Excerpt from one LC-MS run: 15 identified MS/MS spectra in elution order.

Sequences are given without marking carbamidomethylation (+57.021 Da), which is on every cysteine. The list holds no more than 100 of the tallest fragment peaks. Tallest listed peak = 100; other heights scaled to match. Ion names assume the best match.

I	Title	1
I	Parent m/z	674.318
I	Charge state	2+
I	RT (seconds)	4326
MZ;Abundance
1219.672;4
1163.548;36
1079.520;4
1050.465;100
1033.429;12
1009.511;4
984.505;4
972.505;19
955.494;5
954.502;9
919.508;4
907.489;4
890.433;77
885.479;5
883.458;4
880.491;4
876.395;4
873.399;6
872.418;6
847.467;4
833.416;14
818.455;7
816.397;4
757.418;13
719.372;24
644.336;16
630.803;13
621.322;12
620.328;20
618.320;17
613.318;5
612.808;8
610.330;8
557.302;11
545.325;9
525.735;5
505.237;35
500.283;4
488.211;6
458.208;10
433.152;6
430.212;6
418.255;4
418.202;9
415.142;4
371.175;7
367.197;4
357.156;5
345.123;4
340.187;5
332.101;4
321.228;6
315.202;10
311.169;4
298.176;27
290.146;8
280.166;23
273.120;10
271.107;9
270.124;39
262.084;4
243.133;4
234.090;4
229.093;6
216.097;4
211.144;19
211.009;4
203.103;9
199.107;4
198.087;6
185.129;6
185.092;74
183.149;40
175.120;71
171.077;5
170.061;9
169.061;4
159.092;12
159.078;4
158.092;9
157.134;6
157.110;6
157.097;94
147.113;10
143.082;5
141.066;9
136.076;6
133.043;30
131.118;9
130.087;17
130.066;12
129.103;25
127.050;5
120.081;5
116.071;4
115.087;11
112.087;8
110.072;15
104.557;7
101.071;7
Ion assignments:
* 175.12 = y1
* 290.15 = y2
* 418.20 = y3
* 505.24 = y4
* 618.32 = y5
* 719.37 = y6
* 833.42 = y7
* 890.43 = y8
* 1050.47 = y9
* 525.74 = y9 2+
* 1163.55 = y10
* 630.80 = y11 2+
* 185.09 = b2
* 298.18 = b3
* 458.21 = b4
* 157.11 = y1-H2O
* 158.09 = y1-NH3
* 273.12 = y2-NH3
* 488.21 = y4-NH3
* 872.42 = y8-H2O
* 873.40 = y8-NH3
* 1033.43 = y9-NH3
* 280.17 = b3-H2O
* 157.10 = a2
* 430.21 = a4
* 183.15 = internal PL-CO
* 198.09 = internal NT-H2O
* 211.14 = internal PL
* 216.10 = internal NT
* 332.10 = internal CGN
* 371.18 = internal PLC
* 433.15 = internal CGNT
* 101.07 = imm(Q)
* 112.09 = imm(R-NH3)
* 133.04 = imm(C(cam))
Sequence: SPLCGNTISQDR
Match confidence: 0.99
Other contenders: none
PTMs: only the fixed ones | Calculated mass: 1346.6249 Da | Share of listed intensity explained: 62% | Residues the ladder does not order: none

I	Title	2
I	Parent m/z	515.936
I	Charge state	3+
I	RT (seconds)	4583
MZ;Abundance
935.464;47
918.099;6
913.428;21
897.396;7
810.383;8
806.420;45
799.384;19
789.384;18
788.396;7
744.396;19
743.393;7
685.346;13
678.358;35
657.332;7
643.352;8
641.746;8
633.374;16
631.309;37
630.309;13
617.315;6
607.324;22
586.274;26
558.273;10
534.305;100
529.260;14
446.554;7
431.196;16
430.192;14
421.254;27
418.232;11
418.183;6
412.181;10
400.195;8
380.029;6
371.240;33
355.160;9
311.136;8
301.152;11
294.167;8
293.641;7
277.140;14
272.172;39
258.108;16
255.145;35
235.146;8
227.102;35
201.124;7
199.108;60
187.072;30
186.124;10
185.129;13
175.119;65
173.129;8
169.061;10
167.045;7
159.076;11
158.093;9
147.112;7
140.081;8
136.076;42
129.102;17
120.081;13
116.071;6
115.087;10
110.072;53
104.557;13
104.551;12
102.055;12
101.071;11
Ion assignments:
* 175.12 = y1
* 272.17 = y2
* 371.24 = y3
* 186.12 = y3 2+
* 534.31 = y4
* 633.37 = y5
* 294.17 = b2
* 586.27 = b4
* 293.64 = b4 2+
* 685.35 = b5
* 799.38 = b6
* 400.20 = b6 2+
* 913.43 = b7
* 158.09 = y1-NH3
* 255.15 = y2-NH3
* 277.14 = b2-NH3
* 102.06 = imm(E)
* 110.07 = imm(H)
* 136.08 = imm(Y)
Sequence: HRYEVNNVYVPR
Match confidence: 0.99
Other contenders: none
PTMs: none | Calculated mass: 1544.7848 Da | Share of listed intensity explained: 41% | Residues the ladder does not order: H1-R2, Y3-E4

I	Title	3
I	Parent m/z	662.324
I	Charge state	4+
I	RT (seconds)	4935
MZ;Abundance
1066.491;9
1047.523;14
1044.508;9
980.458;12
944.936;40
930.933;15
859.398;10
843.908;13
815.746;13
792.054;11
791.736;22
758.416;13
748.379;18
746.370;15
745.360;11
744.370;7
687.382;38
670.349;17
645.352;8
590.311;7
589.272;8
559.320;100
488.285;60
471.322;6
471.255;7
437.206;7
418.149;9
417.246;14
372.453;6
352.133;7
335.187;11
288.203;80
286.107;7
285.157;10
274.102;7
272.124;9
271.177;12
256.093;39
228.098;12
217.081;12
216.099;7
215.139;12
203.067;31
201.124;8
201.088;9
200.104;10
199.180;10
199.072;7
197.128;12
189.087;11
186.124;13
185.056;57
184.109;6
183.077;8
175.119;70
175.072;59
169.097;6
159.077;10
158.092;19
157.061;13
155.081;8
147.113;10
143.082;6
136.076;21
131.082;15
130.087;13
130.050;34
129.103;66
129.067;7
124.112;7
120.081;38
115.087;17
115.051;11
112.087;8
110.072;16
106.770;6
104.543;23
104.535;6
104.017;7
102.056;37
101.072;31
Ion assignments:
* 175.12 = y1
* 288.20 = y2
* 417.25 = y3
* 488.29 = y4
* 559.32 = y5
* 687.38 = y6
* 758.42 = y7
* 791.74 = y22 3+
* 203.07 = b2
* 274.10 = b3
* 944.94 = b18 2+
* 980.46 = b19 2+
* 158.09 = y1-NH3
* 271.18 = y2-NH3
* 471.26 = y4-NH3
* 670.35 = y6-NH3
* 335.19 = y6-H2O 2+
* 1044.51 = y10-NH3
* 185.06 = b2-H2O
* 256.09 = b3-H2O
* 175.07 = a2
* 115.09 = internal AA-CO
* 131.08 = internal SA-CO
* 143.08 = internal AA
* 159.08 = internal SA
* 183.08 = internal EA-H2O
* 189.09 = internal SE-CO
* 199.07 = internal SE-H2O
* 200.10 = internal AQ
* 201.09 = internal EA
* 216.10 = internal QS
* 217.08 = internal SE
* 272.12 = internal AAE
* 101.07 = imm(Q)
* 102.06 = imm(E)
* 112.09 = imm(R-NH3)
Sequence: DSASETQSSRPRPSVSSEAQAAELR
Match confidence: 0.90
Other contenders: none
PTMs: none | Calculated mass: 2645.2641 Da | Share of listed intensity explained: 61% | Residues the ladder does not order: D1-S2, S4-E18

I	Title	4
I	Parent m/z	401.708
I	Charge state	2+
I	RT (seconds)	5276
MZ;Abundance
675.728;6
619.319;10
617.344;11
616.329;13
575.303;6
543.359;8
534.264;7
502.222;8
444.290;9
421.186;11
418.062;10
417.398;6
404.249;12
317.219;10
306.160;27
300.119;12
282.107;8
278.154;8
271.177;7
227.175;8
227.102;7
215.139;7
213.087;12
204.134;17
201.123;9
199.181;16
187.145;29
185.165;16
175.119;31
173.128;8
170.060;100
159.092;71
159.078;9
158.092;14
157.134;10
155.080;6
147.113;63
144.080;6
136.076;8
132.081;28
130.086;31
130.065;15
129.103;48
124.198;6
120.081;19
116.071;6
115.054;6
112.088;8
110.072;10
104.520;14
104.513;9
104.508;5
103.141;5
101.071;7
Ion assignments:
* 147.11 = y1
* 204.13 = y2
* 317.22 = y3
* 404.25 = y4
* 616.33 = y6
* 129.10 = y1-H2O
* 130.09 = y1-NH3
* 282.11 = internal PDS-H2O
* 300.12 = internal PDS
* 159.09 = imm(W)
Sequence: WPDSIGK
Match confidence: 0.99
Other contenders: none
PTMs: none | Calculated mass: 801.4021 Da | Share of listed intensity explained: 34% | Residues the ladder does not order: P2-D3

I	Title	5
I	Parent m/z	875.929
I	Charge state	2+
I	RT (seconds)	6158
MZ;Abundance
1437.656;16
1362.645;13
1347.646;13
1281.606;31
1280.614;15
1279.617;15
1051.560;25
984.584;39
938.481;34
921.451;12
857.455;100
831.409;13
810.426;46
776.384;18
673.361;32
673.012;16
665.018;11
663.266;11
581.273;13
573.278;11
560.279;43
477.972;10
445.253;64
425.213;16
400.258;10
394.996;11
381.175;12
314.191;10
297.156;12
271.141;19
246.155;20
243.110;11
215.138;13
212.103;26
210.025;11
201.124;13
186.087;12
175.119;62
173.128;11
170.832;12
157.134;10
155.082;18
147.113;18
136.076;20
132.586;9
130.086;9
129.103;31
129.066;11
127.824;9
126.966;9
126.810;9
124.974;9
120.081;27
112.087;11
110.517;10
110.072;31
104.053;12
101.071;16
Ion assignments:
* 175.12 = y1
* 246.16 = y2
* 445.25 = y5
* 560.28 = y6
* 673.36 = y7
* 810.43 = y8
* 938.48 = y9
* 1051.56 = y10
* 1281.61 = y12
* 776.38 = y15 2+
* 129.07 = b2
* 921.45 = y9-NH3
* 831.41 = y17-H2O 2+
* 101.07 = a2
* 243.11 = internal GAN
* 271.14 = internal NGV
* 110.07 = imm(H)
* 112.09 = imm(R-NH3)
Sequence: AGANGVDDLQHIDGAAAR
Match confidence: 0.99
Other contenders: none
PTMs: none | Calculated mass: 1749.8394 Da | Share of listed intensity explained: 43% | Residues the ladder does not order: A1-G2, N4-V6, G14-A16

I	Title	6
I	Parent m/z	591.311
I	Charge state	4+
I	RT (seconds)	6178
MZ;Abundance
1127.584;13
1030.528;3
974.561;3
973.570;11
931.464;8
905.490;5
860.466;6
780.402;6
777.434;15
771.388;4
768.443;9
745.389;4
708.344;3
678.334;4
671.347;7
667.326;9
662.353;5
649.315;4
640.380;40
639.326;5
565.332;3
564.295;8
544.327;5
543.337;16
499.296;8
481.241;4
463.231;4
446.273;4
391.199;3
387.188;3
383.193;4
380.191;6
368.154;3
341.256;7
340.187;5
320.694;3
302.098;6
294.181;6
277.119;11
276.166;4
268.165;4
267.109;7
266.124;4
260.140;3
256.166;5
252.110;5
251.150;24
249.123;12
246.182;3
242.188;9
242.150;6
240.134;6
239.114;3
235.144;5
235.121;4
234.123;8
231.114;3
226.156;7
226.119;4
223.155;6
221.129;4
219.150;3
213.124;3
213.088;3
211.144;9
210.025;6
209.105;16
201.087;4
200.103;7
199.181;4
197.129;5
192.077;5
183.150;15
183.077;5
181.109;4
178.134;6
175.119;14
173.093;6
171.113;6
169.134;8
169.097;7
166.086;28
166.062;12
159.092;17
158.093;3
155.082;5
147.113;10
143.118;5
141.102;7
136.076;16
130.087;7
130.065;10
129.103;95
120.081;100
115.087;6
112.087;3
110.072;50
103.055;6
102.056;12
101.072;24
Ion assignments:
* 175.12 = y1
* 276.17 = y2
* 446.27 = y4
* 640.38 = y6
* 320.69 = y6 2+
* 777.43 = y7
* 905.49 = y8
* 251.15 = b2
* 380.19 = b3
* 481.24 = b4
* 667.33 = b5
* 780.40 = b6
* 158.09 = y1-NH3
* 463.23 = b4-H2O
* 649.32 = b5-H2O
* 223.16 = a2
* 639.33 = a5
* 268.17 = internal PAV
* 368.15 = internal HET
* 101.07 = imm(Q)
* 102.06 = imm(E)
* 110.07 = imm(H)
* 112.09 = imm(R-NH3)
* 159.09 = imm(W)
Sequence: LHETWLQAQVNHQHPPAVTR
Match confidence: 0.99
Other contenders: none
PTMs: none | Calculated mass: 2361.2090 Da | Share of listed intensity explained: 28% | Residues the ladder does not order: L1-H2, Q7-H12, A17-V18

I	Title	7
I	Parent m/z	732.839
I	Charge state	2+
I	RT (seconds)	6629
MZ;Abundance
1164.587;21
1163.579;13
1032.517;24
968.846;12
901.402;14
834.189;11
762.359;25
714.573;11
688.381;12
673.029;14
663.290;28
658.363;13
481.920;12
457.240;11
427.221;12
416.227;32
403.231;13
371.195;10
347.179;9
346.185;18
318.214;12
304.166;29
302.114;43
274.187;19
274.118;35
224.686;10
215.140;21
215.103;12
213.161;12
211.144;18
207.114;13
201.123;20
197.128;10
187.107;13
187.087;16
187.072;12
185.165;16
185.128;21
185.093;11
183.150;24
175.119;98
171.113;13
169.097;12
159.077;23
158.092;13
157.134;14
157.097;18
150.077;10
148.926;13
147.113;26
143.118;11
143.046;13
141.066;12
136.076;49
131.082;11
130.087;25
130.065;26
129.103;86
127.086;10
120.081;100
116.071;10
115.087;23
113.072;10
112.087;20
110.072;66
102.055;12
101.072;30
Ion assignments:
* 175.12 = y1
* 416.23 = y4
* 658.36 = y6
* 1032.52 = y9
* 1163.58 = y10
* 302.11 = b2
* 158.09 = y1-NH3
* 274.12 = a2
* 112.09 = imm(R-NH3)
Sequence: DWMCTLNKPGSR
Match confidence: 0.90
Other contenders: none
PTMs: only the fixed ones | Calculated mass: 1463.6650 Da | Share of listed intensity explained: 20% | Residues the ladder does not order: D1-W2, C4-L6, N7-K8, P9-S11

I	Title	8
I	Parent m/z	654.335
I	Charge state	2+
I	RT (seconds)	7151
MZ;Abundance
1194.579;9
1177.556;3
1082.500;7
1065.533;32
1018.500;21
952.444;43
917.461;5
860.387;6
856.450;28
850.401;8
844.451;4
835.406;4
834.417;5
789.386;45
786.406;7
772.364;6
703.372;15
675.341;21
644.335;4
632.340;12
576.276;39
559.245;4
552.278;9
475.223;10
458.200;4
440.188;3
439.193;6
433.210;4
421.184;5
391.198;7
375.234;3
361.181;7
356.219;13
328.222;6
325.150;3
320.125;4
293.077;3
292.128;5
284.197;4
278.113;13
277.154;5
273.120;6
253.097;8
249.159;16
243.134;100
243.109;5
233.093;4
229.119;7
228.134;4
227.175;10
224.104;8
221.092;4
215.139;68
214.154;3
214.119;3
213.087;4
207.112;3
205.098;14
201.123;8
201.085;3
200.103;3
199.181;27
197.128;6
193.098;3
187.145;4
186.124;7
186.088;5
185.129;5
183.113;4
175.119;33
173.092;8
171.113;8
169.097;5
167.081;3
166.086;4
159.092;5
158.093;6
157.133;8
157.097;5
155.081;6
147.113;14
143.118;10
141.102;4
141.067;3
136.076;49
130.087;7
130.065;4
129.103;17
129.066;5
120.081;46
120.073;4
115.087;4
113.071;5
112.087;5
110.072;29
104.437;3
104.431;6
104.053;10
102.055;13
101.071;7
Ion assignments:
* 175.12 = y1
* 361.18 = y3
* 475.22 = y4
* 576.28 = y5
* 675.34 = y6
* 789.39 = y7
* 952.44 = y8
* 1065.53 = y9
* 1194.58 = y10
* 243.13 = b2
* 356.22 = b3
* 158.09 = y1-NH3
* 458.20 = y4-NH3
* 559.25 = y5-NH3
* 772.36 = y7-NH3
* 1177.56 = y10-NH3
* 215.14 = a2
* 328.22 = a3
* 183.11 = internal VT-H2O
* 186.12 = internal NV-CO
* 201.12 = internal VT
* 214.12 = internal NV
* 249.16 = internal LY-CO
* 273.12 = internal TNG
* 277.15 = internal LY
* 278.11 = internal YN
* 391.20 = internal LYN
* 102.06 = imm(E)
* 112.09 = imm(R-NH3)
* 136.08 = imm(Y)
Sequence: IELYNVTNGER
Match confidence: 0.99
Other contenders: none
PTMs: none | Calculated mass: 1306.6517 Da | Share of listed intensity explained: 52% | Residues the ladder does not order: G9-E10

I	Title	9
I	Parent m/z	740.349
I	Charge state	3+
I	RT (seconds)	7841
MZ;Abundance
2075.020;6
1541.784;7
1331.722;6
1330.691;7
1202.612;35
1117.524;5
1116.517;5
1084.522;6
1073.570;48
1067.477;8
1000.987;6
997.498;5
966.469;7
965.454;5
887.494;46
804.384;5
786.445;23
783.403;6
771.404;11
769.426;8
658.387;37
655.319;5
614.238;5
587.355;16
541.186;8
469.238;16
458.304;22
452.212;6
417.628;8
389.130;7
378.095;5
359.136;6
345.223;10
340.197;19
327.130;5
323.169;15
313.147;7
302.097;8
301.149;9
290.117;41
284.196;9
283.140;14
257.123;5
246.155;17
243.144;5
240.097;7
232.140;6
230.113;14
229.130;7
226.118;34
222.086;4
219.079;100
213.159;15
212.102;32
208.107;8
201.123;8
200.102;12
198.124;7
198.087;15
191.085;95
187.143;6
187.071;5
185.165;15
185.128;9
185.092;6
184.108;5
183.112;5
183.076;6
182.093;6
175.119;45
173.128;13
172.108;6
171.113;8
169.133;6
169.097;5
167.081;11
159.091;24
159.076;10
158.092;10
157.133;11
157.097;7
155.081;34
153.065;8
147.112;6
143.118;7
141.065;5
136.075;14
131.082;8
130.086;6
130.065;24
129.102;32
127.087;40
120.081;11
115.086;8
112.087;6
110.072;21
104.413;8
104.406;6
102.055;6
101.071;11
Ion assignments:
* 175.12 = y1
* 246.16 = y2
* 345.22 = y3
* 458.30 = y4
* 587.36 = y5
* 658.39 = y6
* 786.45 = y7
* 887.49 = y8
* 1073.57 = y9
* 1202.61 = y10
* 1330.69 = y11
* 1541.78 = y13
* 771.40 = y13 2+
* 965.45 = y17 2+
* 1000.99 = y18 2+
* 219.08 = b2
* 290.12 = b3
* 158.09 = y1-NH3
* 229.13 = y2-NH3
* 769.43 = y7-NH3
* 155.08 = b2-CH4SO
* 226.12 = b3-CH4SO
* 359.14 = b4-H2O
* 614.24 = b7-CH4SO
* 191.09 = a2
* 131.08 = internal AS-CO
* 141.07 = internal AS-H2O
* 143.12 = internal VA-CO
* 159.08 = internal AS
* 171.11 = internal VA
* 172.11 = internal QA-CO
* 184.11 = internal PN-CO
* 185.17 = internal LV-CO
* 187.07 = internal AD
* 200.10 = internal QA
* 212.10 = internal PN
* 213.16 = internal LV
* 230.11 = internal TQ
* 243.14 = internal NK
* 283.14 = internal TQA-H2O
* 284.20 = internal LVA
* 301.15 = internal TQA
* 302.10 = internal ADD
* 327.13 = internal DPN
* 340.20 = internal PNK
* 389.13 = internal SADD
* 469.24 = internal PNKE
* 655.32 = internal PNKEW
* 101.07 = imm(Q)
* 102.06 = imm(E)
* 112.09 = imm(R-NH3)
* 159.09 = imm(W)
Sequence: M(ox)AASADDPNKEWTQAELVAR
Match confidence: 0.99
Other contenders: none
PTMs: oxidation on M1 | Calculated mass: 2218.0324 Da | Share of listed intensity explained: 69% | Residues the ladder does not order: M1-A2, S4-D7, P8-N9

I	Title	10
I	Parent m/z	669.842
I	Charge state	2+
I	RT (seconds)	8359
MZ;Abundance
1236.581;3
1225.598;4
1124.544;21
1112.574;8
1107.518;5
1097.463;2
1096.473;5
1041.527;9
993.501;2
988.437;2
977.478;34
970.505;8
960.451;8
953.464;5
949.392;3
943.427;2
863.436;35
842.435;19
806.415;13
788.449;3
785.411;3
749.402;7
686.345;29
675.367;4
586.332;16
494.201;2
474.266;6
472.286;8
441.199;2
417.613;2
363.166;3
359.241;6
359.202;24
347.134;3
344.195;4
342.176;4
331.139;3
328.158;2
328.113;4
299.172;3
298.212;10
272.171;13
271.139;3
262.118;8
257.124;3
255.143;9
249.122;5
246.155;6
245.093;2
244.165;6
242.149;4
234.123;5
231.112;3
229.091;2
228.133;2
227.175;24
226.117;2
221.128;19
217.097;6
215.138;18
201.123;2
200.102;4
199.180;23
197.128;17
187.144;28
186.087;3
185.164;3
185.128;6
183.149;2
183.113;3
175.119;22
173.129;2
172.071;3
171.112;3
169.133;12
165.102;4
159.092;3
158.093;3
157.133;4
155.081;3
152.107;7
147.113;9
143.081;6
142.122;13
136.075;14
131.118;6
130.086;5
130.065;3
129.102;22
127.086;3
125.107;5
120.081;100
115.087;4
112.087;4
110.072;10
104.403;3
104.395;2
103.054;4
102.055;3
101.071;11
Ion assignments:
* 175.12 = y1
* 272.17 = y2
* 359.20 = y3
* 472.29 = y4
* 586.33 = y5
* 806.42 = y7
* 863.44 = y8
* 977.48 = y9
* 1124.54 = y10
* 1225.60 = y11
* 215.14 = b2
* 158.09 = y1-NH3
* 255.14 = y2-NH3
* 342.18 = y3-NH3
* 960.45 = y9-NH3
* 1107.52 = y10-NH3
* 197.13 = b2-H2O
* 344.20 = b3-H2O
* 187.14 = a2
* 172.07 = internal NG
* 173.13 = internal IS-CO
* 183.11 = internal IS-H2O
* 201.12 = internal IS
* 221.13 = internal TF-CO
* 228.13 = internal NI
* 229.09 = internal NGG
* 231.11 = internal TF-H2O
* 234.12 = internal FN-CO
* 249.12 = internal TF
* 262.12 = internal FN
* 363.17 = internal TFN
* 112.09 = imm(R-NH3)
* 120.08 = imm(F)
* 136.08 = imm(Y)
Sequence: LTFNGGYNISPR
Match confidence: 0.99
Other contenders: none
PTMs: none | Calculated mass: 1337.6728 Da | Share of listed intensity explained: 53% | Residues the ladder does not order: G6-Y7
Further peaks fit a co-eluting peptide: LLAAQGVPDDIAR, charge 2, m/z 669.87; its peaks: b2 227.18, y2 246.16, b3 298.21, y3 359.24, y4 474.27, y6 686.35, y7 785.41, y8 842.44, y10 1041.53, y11 1112.57

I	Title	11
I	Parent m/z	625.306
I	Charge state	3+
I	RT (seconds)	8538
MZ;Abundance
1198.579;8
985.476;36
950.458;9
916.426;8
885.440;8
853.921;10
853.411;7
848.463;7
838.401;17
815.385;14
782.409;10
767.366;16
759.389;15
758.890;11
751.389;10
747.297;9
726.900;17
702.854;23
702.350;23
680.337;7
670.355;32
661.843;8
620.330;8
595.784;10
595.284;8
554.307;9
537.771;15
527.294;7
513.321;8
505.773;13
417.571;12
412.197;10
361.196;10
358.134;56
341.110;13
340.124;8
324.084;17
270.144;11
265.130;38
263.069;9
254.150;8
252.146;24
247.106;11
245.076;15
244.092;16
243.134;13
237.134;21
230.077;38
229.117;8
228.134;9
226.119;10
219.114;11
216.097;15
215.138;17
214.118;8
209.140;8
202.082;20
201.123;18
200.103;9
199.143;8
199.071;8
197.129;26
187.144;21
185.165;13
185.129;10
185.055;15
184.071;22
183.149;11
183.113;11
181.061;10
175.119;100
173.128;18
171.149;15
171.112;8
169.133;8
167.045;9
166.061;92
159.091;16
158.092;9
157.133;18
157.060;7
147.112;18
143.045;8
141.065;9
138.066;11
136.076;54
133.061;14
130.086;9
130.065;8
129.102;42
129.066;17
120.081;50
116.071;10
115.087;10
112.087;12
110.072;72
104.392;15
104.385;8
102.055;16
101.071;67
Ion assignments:
* 175.12 = y1
* 537.77 = y9 2+
* 595.28 = y10 2+
* 702.35 = y12 2+
* 758.89 = y13 2+
* 230.08 = b2
* 358.13 = b3
* 158.09 = y1-NH3
* 815.39 = y7-NH3
* 505.77 = y9-CH4SO 2+
* 670.36 = y12-CH4SO 2+
* 340.12 = b3-H2O
* 341.11 = b3-NH3
* 202.08 = a2
* 101.07 = imm(Q)
* 102.06 = imm(E)
* 112.09 = imm(R-NH3)
* 595.78 = y10 2+ M+1
* 702.85 = y12 2+ M+1
* 759.39 = y13 2+ M+1
Sequence: NDQITLDEIAAM(ox)RPDR
Match confidence: 0.90
Other contenders: none
PTMs: oxidation on M12 | Calculated mass: 1872.9000 Da | Share of listed intensity explained: 29% | Residues the ladder does not order: N1-D2, T5-L6, E8-D15

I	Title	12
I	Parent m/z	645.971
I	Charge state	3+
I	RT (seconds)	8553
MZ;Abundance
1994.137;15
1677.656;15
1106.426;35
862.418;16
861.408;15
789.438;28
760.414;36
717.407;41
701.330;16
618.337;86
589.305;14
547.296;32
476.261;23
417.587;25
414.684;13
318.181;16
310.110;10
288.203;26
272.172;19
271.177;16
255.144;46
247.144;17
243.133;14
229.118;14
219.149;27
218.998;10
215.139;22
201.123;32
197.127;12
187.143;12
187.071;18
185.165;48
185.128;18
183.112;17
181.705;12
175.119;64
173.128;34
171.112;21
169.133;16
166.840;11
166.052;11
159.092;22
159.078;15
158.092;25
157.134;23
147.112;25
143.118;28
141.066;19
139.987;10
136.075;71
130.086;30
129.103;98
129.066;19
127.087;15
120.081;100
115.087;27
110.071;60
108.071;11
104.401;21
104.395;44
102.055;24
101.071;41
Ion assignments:
* 175.12 = y1
* 272.17 = y2
* 476.26 = y4
* 547.30 = y5
* 618.34 = y6
* 717.41 = y7
* 1106.43 = b10
* 158.09 = y1-NH3
* 255.14 = y2-NH3
* 102.06 = imm(E)
* 110.07 = imm(H)
* 120.08 = imm(F)
* 136.08 = imm(Y)
Sequence: YM(ox)EHNASAADIVAAGFPR
Match confidence: 0.90
Other contenders: none
PTMs: oxidation on M2 | Calculated mass: 1934.8945 Da | Share of listed intensity explained: 37% | Residues the ladder does not order: Y1-D10, G15-F16

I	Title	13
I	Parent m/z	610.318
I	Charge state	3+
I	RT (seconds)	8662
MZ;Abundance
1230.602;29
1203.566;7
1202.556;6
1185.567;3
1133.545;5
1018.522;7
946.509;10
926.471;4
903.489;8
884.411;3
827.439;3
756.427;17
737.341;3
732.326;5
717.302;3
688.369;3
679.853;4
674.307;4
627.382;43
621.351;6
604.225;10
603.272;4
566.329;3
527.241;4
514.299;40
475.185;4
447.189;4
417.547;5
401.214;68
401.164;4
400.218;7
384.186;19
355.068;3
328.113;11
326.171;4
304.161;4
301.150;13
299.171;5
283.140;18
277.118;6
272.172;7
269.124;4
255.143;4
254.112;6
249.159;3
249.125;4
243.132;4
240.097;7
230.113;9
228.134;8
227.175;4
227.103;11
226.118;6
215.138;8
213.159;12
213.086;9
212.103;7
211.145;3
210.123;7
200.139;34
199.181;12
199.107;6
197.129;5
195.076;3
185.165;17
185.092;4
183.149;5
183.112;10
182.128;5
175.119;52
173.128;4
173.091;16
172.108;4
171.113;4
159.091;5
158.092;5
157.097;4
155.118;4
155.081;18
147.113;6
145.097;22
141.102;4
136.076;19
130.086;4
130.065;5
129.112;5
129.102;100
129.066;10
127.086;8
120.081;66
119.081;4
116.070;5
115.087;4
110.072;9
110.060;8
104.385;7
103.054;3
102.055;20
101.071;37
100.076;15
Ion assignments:
* 175.12 = y1
* 304.16 = y2
* 401.21 = y3
* 514.30 = y4
* 627.38 = y5
* 756.43 = y6
* 903.49 = y7
* 1018.52 = y8
* 1133.55 = y9
* 1230.60 = y10
* 679.85 = y11 2+
* 173.09 = b2
* 301.15 = b3
* 400.22 = b4
* 1202.56 = b11
* 158.09 = y1-NH3
* 384.19 = y3-NH3
* 155.08 = b2-H2O
* 283.14 = b3-H2O
* 145.10 = a2
* 171.11 = internal VA
* 183.15 = internal LP-CO
* 185.09 = internal PD-CO
* 199.11 = internal PE-CO
* 199.18 = internal IL-CO
* 200.14 = internal AK
* 211.15 = internal LP
* 212.10 = internal TQ-H2O
* 213.09 = internal PD
* 215.14 = internal EI-CO
* 227.10 = internal PE
* 227.18 = internal IL
* 228.13 = internal QV
* 230.11 = internal TQ
* 243.13 = internal EI
* 249.13 = internal FE-CO
* 277.12 = internal FE
* 299.17 = internal QVA
* 328.11 = internal PDD
* 475.19 = internal PDDF
* 604.23 = internal PDDFE
* 101.07 = imm(Q)
* 102.06 = imm(E)
* 120.08 = imm(F)
* 129.11 = imm(R)
* 1203.57 = b11 M+1
Sequence: ATQVAKPDDFEILPER
Match confidence: 0.99
Other contenders: none
PTMs: none | Calculated mass: 1827.9367 Da | Share of listed intensity explained: 63% | Residues the ladder does not order: A1-T2

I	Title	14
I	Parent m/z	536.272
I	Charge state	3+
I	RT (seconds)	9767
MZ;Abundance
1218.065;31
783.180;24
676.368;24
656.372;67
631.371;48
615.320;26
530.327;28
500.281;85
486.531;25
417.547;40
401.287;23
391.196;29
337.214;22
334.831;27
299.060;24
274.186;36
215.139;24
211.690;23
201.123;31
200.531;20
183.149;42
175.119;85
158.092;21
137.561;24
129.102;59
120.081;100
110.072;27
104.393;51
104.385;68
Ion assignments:
* 175.12 = y1
* 401.29 = y3
* 530.33 = y4
* 631.37 = y5
* 391.20 = b3
* 158.09 = y1-NH3
* 120.08 = imm(F)
Sequence: DKFGNDADLTEIIR
Match confidence: 0.90
Other contenders: none
PTMs: none | Calculated mass: 1605.7999 Da | Share of listed intensity explained: 30% | Residues the ladder does not order: D1-F3, G4-L9

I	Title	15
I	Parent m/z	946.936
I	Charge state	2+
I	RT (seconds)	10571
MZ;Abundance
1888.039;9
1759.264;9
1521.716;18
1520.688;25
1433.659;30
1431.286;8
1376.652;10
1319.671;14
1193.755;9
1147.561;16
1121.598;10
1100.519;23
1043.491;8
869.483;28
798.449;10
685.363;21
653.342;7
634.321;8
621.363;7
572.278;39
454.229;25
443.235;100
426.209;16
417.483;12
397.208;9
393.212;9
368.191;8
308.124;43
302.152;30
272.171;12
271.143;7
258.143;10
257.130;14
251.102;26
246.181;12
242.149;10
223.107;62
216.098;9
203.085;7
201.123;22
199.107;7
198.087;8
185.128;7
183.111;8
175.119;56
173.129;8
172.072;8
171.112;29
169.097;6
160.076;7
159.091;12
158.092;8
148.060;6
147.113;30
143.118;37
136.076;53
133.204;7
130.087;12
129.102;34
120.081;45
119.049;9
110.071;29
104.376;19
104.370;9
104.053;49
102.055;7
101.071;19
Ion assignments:
* 175.12 = y1
* 443.24 = y4
* 572.28 = y5
* 685.36 = y6
* 798.45 = y7
* 869.48 = y8
* 1147.56 = y10
* 1376.65 = y13
* 1433.66 = y14
* 1520.69 = y15
* 171.11 = b2
* 302.15 = b3
* 158.09 = y1-NH3
* 426.21 = y4-NH3
* 143.12 = a2
* 172.07 = internal GN
* 185.13 = internal AL
* 198.09 = internal ASG-H2O
* 203.09 = internal MA
* 216.10 = internal ASG
* 397.21 = internal IEPG
* 102.06 = imm(E)
* 104.05 = imm(M)
* 136.08 = imm(Y)
Sequence: GLMASGGGDYDALIEPGNR
Match confidence: 0.90
Other contenders: none
PTMs: none | Calculated mass: 1891.8734 Da | Share of listed intensity explained: 48% | Residues the ladder does not order: G1-L2, G7-D9, Y10-D11, P16-N18

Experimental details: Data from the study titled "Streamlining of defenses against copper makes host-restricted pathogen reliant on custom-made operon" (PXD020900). The sample was prepared from Bordetella bronchiseptica. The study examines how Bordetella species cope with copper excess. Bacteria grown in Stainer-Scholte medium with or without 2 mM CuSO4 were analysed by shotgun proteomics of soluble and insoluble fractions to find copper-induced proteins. Experimental condition: material: cells; medium: Stainer-Scholte medium. Proteins were subjected to digestion with trypsin. Mass spectrometer: Q Exactive.